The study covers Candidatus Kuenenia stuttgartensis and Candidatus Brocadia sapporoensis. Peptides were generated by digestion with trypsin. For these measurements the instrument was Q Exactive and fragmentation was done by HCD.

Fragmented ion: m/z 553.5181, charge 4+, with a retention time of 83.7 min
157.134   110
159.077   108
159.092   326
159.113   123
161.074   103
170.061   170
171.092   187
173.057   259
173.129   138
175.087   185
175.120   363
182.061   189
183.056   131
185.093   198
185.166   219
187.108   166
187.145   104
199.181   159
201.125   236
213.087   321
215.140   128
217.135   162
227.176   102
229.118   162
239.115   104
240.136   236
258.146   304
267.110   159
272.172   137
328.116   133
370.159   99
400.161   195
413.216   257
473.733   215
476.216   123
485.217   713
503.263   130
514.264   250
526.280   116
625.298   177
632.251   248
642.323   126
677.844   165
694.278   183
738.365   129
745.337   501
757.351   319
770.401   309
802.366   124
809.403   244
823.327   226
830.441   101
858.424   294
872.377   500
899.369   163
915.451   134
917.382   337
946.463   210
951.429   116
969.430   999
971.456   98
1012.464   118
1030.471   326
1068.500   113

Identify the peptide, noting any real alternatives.
1. N[Deamidated]GLTMHFDIIVPDDQTHEK (confidence 0.95)

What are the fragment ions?
b(2) at 173.06, a(3) at 258.15, PDD internal at 328.12, b(4)-NH3 at 370.16, HFD internal at 400.16, y(3) at 413.22, y(8)-H2O^2 at 476.22, y(8)^2 at 485.22, y(4) at 514.26, y(5)-NH3 at 625.30, y(5) at 642.32, PDDQTH internal at 694.28, y(6) at 757.35, b(7) at 802.37, y(7) at 872.38, b(8)-H2O at 899.37, b(8) at 917.38, y(8)-H2O at 951.43, y(8) at 969.43, b(9)-H2O at 1012.46, b(9) at 1030.47, y(9) at 1068.50

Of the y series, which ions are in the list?
y3, y4, y5, y6, y7, y8 and y9.

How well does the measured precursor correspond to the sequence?
The theoretical value, m/z 553.5151, yields a relative error of +5.4 ppm.

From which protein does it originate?
DUF2024 domain-containing protein (KsCSTR_01400, Q1PV11, Kuenenia stuttgartiensis), residues 14 to 32.